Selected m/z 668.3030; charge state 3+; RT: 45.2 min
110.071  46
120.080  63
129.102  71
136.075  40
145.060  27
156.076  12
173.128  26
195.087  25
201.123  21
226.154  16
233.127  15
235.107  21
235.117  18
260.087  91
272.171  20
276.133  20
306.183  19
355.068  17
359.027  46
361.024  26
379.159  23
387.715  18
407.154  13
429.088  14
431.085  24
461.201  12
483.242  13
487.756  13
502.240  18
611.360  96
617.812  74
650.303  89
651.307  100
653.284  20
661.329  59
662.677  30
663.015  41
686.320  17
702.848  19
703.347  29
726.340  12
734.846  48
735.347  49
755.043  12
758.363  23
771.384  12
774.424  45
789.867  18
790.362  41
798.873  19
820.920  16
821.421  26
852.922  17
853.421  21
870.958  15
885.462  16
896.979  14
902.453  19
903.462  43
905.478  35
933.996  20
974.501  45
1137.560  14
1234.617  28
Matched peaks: [(120.080, "imm. F"), (136.075, "imm. Y"), (145.060, "b2"), (226.154, "int. PK"), (235.107, "int. YA"), (260.087, "b3"), (272.171, "y2"), (276.133, "int. FQ"), (306.183, "y5²⁺"), (379.159, "a4"), (387.715, "y6²⁺"), (407.154, "b4"), (461.201, "int. PYAE"), (487.756, "y8²⁺"), (611.360, "y5"), (617.812, "y10²⁺"), (661.329, "y11²⁺"), (702.848, "y12-CH4SO²⁺"), (703.347, "y12-CH4SO²⁺ isotope"), (734.846, "y12²⁺"), (735.347, "y12²⁺ isotope"), (774.424, "y6"), (789.867, "y13-H2O²⁺"), (790.362, "y13-NH3²⁺"), (798.873, "y13²⁺"), (885.462, "y7-H2O"), (903.462, "y7"), (974.501, "y8"), (1137.560, "y9"), (1234.617, "y10")]
Shortlist:
1. SGDFQM[Oxidation]SPYAEYPKNPR (0.99)
Chemical formula: C88H127N23O29S
Monoisotopic mass: 2001.8891 Da
Intensity explained: 53%
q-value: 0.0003
Protein match: Protein HEG homolog 1 (HEG1, Q9ULI3)
Organism: Homo sapiens
Neutral mass: 2001.887 Da
Order taken from the database: S1-G2, P13-N15, P16-R17

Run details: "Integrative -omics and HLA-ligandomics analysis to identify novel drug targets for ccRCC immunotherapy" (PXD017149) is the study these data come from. Origin (species): Homo sapiens. Conditions of this sample: material: tumor tissue; clinical group: clear cell renal cell carcinoma; extract: HLA class II peptides (Tü39 and L243 immunoprecipitation). These peptides were analyzed without prior protease digestion. The spectra come from LTQ Orbitrap, and fragmentation was by HCD.